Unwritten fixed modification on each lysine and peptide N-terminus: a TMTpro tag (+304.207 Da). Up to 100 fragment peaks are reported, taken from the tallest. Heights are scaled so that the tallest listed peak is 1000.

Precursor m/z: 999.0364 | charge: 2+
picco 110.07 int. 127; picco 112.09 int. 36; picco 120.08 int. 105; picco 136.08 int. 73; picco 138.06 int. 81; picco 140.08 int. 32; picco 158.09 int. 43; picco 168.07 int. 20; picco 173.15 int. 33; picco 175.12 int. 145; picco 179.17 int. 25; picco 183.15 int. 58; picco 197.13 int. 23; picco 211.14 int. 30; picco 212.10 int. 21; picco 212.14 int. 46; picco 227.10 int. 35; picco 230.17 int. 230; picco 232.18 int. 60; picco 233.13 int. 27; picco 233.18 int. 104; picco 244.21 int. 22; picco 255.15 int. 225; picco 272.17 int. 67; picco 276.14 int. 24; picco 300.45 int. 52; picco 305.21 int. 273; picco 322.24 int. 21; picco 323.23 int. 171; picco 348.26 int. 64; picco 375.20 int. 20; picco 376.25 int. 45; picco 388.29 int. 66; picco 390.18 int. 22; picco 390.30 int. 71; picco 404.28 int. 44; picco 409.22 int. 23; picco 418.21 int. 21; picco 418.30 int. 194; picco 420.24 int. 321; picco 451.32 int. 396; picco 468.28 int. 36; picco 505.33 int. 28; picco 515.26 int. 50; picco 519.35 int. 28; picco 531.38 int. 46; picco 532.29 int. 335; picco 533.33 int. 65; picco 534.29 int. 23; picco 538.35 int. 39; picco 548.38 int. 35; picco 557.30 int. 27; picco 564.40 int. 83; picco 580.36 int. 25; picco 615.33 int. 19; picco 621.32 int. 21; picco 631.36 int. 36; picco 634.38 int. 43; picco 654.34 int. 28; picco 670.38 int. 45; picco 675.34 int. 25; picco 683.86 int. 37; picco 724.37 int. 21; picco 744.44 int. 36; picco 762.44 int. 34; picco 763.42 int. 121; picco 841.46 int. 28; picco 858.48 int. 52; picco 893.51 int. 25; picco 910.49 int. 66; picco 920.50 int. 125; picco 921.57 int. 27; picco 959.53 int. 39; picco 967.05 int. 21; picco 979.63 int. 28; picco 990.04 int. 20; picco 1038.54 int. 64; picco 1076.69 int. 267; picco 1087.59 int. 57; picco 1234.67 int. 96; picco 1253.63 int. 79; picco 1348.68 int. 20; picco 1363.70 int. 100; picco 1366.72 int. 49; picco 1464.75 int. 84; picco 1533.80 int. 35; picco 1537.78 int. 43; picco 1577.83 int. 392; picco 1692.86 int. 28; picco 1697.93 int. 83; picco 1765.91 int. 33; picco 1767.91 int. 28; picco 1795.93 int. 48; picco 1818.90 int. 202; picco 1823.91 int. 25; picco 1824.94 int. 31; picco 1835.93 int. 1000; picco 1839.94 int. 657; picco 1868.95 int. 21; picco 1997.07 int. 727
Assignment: DLTEFQTNLVPYPR
Chance of being right: 99%
Mods: only the fixed ones
Molecular formula: C85[13C]7H142N20[15N]2O27
Theoretical neutral mass: 1996.0590 Da
Explained intensity: 42%
Bonds covered: 12 of 13
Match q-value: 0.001
Precursor neutral mass: 1996.058 Da
Peptide ends: one end was not made by the enzyme
Order not shown by the fragments: P11-Y12
Interpreted peaks:
ion	m/z
imm R-NH3	112.09
imm F	120.08
imm Y	136.08
y1-NH3	158.09
y1	175.12
y2-NH3	255.15
y2	272.17
tag ion	305.21
y3-NH3	418.21
b1	420.24
a2	505.33
y4-NH3	515.26
y4	532.29
b2	533.33
y5	631.36
b3	634.38
y12-NH3 2+	724.37
y6	744.44
b4	763.42
y7-NH3	841.46
y7	858.48
b5	910.49
y8	959.53
precursor-H2O 2+	990.04
b6	1038.54
y9	1087.59
y10	1234.67
b8	1253.63
y11	1363.70
b9	1366.72
y12	1464.75
y13	1577.83
precursor	1997.07

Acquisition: Sample organism: Homo sapiens. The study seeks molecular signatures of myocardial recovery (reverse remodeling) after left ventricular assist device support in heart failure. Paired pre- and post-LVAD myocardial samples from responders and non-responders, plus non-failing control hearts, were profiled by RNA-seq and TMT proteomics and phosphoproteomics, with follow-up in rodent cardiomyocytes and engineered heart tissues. Peptides were produced with trypsin as the protease. The mass spectrometer was Q Exactive HF-X. Processing: isotope clusters collapsed and converted to charge 1; other peaks left as measured.